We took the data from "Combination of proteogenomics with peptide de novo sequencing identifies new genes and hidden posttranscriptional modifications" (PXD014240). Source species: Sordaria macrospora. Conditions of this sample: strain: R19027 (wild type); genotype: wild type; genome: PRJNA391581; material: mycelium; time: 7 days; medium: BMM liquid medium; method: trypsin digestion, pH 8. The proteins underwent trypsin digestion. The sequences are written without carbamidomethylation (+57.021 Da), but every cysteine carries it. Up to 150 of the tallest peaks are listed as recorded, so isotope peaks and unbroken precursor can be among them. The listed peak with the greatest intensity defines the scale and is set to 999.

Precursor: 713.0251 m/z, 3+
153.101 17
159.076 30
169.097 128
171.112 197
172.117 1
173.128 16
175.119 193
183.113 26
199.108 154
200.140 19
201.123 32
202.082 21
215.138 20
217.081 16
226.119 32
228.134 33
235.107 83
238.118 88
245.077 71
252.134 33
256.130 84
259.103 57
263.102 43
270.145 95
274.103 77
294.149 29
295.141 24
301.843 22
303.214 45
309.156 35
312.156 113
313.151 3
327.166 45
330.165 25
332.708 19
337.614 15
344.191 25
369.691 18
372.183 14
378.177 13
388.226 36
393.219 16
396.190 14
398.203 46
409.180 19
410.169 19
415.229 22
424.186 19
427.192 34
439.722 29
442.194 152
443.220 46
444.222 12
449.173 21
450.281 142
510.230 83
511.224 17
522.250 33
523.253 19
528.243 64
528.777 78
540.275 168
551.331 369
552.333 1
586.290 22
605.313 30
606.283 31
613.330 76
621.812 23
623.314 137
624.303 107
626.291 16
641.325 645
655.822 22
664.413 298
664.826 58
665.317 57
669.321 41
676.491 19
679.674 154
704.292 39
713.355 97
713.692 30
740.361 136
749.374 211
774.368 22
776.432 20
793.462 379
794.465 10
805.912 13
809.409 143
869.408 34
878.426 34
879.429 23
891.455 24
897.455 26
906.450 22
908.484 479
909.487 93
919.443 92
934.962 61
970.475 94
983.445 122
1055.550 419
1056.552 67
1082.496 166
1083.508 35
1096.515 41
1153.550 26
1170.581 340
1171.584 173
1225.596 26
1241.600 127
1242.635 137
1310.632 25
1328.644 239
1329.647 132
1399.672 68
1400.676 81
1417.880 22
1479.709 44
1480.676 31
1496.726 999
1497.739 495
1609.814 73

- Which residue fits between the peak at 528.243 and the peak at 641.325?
  That is a gap of 113.082, so it matches leucine or isoleucine (L/I) (residue mass 113.084).

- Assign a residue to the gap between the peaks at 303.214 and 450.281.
  The residue matching the gap of 147.067 is phenylalanine (F), residue mass 147.068.

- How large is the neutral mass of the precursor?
  From (m/z − 1.00728) × 3 we get 2136.053 Da.

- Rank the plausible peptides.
  TPAGSNLPASADFDELTFKR [0.99]

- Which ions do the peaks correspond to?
  159.076 [int. AS], 169.097 [int. PA], 171.112 [a2], 172.117 [a2 isotope], 175.119 [y1], 199.108 [b2], 200.140 [int. NL-CO], 202.082 [int. SN], 215.138 [int. LT], 217.081 [int. DE-CO], 226.119 [int. PAG], 228.134 [int. NL], 235.107 [int. DF-CO], 238.118 [int. PAS-H2O], 245.077 [int. DE], 252.134 [b3-H2O], 256.130 [int. PAS], 259.103 [int. GSN], 263.102 [int. DF], 270.145 [b3], 274.103 [int. SAD], 303.214 [y2], 309.156 [b4-H2O], 313.151 [int. PAGS], 327.166 [b4], 332.708 [y5++], 388.226 [y6-H2O++], 396.190 [b5-H2O], 427.192 [int. PAGSN], 442.194 [int. PASAD], 450.281 [y3], 510.230 [b6-H2O], 528.243 [b6], 540.275 [int. PAGSNL], 551.331 [y4], 552.333 [y4 isotope], 613.330 [a7], 623.314 [b7-H2O], 624.303 [b7-NH3], 641.325 [b7], 655.822 [y11-H2O++], 664.413 [y5], 664.826 [y11++], 740.361 [y13-NH3++], 776.432 [y6-NH3], 793.462 [y6], 794.465 [y6 isotope], 809.409 [b9], 878.426 [b10-H2O], 879.429 [b10-H2O isotope], 891.455 [y7-NH3], 908.484 [y7], 909.487 [y7 isotope], 1055.550 [y8], 1056.552 [y8 isotope], 1082.496 [b12], 1083.508 [b12 isotope], 1153.550 [y9-NH3], 1170.581 [y9], 1171.584 [y9 isotope], 1241.600 [y10], 1310.632 [y11-H2O], 1328.644 [y11], 1329.647 [y11 isotope], 1399.672 [y12], 1400.676 [y12 isotope], 1479.709 [y13-NH3], 1496.726 [y13], 1497.739 [y13 isotope], 1609.814 [y14]

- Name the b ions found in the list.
  b2, b3, b4, b6, b7, b9 and b12.

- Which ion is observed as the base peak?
  m/z 1496.726: y13, the last 13 residues (PASADFDELTFKR), charge 1+.

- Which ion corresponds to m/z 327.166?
  m/z 327.166 is identified as b4, representing the first 4 residues (TPAG), charge 1+.

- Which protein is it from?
  DM2 domain-containing protein (SMACR_07805, A0A8S8ZKA4), residues 222 to 241.